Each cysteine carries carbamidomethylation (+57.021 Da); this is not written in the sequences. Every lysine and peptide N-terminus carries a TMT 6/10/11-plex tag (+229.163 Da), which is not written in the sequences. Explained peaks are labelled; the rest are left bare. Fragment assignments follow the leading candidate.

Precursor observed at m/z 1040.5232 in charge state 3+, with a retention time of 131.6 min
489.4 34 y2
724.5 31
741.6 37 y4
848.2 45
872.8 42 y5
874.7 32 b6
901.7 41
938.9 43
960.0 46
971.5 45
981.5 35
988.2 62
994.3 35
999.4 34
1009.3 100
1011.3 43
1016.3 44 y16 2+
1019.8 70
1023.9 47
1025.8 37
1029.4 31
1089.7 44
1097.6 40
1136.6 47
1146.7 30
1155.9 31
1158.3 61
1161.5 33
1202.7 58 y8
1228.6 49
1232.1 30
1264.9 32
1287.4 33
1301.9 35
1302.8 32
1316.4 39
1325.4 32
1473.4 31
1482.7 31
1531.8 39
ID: INICGSVDIVQCGPSSAVCMHDLK via the M+1 peak (prob. 40%); IN(+0.98)ICGSVDIVQCGPSSAVCMHDLK (prob. 5%); anything else (prob. 55%)

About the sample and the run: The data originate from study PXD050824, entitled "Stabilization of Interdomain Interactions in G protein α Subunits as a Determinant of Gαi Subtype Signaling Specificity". Sample species: Homo sapiens. On-bead tryptic digestion of proximity-labeled proteins, TMT 11-plex labeling, high-pH reversed-phase fractionation into eight fractions; nanoLC C18 50 cm, Orbitrap Fusion with multinotch SPS-MS3 quantitation. Protease for the digest: trypsin. Recorded with CID fragmentation (instrument: Orbitrap Fusion). Expect fragment mass errors of up to 0.5 m/z.